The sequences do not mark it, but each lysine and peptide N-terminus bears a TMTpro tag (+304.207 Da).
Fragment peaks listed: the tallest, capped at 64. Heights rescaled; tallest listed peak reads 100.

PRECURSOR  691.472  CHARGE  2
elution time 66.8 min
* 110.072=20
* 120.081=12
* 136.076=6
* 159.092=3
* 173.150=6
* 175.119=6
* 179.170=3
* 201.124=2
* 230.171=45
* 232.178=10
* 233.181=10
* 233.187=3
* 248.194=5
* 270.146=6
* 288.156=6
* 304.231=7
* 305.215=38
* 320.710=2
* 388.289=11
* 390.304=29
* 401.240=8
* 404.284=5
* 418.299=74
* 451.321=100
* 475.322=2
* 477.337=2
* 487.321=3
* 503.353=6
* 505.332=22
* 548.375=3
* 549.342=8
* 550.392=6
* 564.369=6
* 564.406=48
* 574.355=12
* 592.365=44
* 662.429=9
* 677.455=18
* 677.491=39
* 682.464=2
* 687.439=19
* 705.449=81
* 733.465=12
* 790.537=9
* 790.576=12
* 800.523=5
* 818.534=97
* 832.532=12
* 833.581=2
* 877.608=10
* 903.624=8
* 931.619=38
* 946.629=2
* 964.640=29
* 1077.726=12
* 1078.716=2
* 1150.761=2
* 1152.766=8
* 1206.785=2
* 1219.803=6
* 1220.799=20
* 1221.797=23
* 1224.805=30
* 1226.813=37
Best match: LSSLLIK
Probability correct: 65%
Also possible: LSSLIIK 20%
Leucine and isoleucine cannot be told apart here.
Precursor neutral mass: 1380.929 Da
Marked peaks for the first candidate:
y1 451.321
y2 564.406
y3 677.491
y4 790.576
y5 877.608
y6 964.640
b1 418.299
b2 505.332
b3 592.365
b4 705.449
b5 818.534
b6 931.619
y6-H2O 946.629
b2-H2O 487.321
b3-H2O 574.355
b4-H2O 687.439
b5-H2O 800.523
a1 390.304
a2 477.337
a3 564.369
a4 677.455
a5 790.537
a6 903.624
precursor-H2O++ 682.464
internal-SL 201.124
internal-SSL-H2O 270.146
internal-SSL 288.156
internal-SSLL 401.240
whole tag 305.215
Likely also present: LMLAVVK [z=2] - b2 549.342, y2 550.392, b3 662.429, b4 733.465, b5 832.532, y5 833.581

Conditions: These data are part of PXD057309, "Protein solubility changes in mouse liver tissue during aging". organism=Mus musculus. The study examines how protein solubility changes in mouse liver with age, profiling soluble and insoluble (insolubilome) protein fractions. Liver tissue fractions from mice of different ages were TMT 18-plex labelled, pooled and fractionated, so each run holds all conditions. Experimental condition: run type: fraction series; material: liver; fraction: 22. Digestion protease: trypsin. These are HCD spectra acquired on Orbitrap Exploris 480.